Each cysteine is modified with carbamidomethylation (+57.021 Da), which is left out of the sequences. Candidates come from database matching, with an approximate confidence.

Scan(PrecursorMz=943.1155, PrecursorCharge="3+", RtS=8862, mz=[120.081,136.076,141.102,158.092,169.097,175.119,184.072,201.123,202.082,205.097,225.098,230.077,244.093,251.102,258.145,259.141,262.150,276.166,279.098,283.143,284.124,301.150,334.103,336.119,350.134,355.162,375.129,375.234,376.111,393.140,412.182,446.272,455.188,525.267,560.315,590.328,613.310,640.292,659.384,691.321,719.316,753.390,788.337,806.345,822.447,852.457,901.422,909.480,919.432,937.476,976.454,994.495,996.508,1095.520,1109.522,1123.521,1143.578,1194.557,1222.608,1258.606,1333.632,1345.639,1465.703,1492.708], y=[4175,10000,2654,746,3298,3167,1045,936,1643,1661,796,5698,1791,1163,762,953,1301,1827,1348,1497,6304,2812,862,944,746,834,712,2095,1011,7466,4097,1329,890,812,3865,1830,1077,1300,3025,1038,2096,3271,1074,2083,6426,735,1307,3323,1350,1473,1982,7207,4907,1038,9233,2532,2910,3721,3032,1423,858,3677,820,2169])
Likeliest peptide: YDGFVHSIGFAPADQLDGDYVNAVTR (99%)
Molecular formula: C127H183N33O41; Calculated monoisotopic mass: 2826.3249 Da; Precursor error: -0.1 ppm; Explained intensity: 68%; Cleavages seen: 20 of 25; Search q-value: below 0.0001; From protein: Enoyl-[acyl-carrier-protein] reductase [NADH] (fabI, B4EWL3); Taxon: Proteus mirabilis
Assigned peaks:
y(1)	175.119
y(2)	276.166
y(3)	375.234
y(4)	446.272
y(5)	560.315
y(6)	659.384
y(7)	822.447
y(8)	937.476
y(9)	994.495
y(10)	1109.522
y(11)	1222.608
y(13)	1465.703
b(2)	279.098
b(3)	336.119
b(6)	719.316
b(7)	806.345
b(8)	919.432
b(9)	976.454
b(10)	1123.521
b(11)	1194.557
y(1)-NH3	158.092
y(2)-NH3	259.141
y(12)-NH3	1333.632
b(7)-H2O	788.337
b(8)-H2O	901.422
a(2)	251.102
a(6)	691.321
a(10)	1095.520
internal AP-CO	141.102
internal AP	169.097
internal SI	201.123
internal GF	205.097
internal HS	225.098
internal DQ	244.093
internal SIG	258.145
internal PAD	284.124
internal APAD	355.162
internal PADQ	412.182
internal PADQL	525.267
internal PADQLD	640.292
imm F	120.081
imm Y	136.076

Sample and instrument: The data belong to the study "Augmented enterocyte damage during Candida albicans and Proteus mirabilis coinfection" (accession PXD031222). Organisms in this study: Candida albicans and Proteus mirabilis HI4320. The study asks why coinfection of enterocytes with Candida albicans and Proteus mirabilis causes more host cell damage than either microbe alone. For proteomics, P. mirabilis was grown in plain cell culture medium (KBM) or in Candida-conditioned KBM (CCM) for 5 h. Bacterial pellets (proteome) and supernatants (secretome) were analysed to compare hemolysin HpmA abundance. The sample: strain: HI4320; medium: KBM cell culture medium; treatment: none (unconditioned medium); time: 5 h. Digestion was done with trypsin. Spectrometer: Q Exactive HF.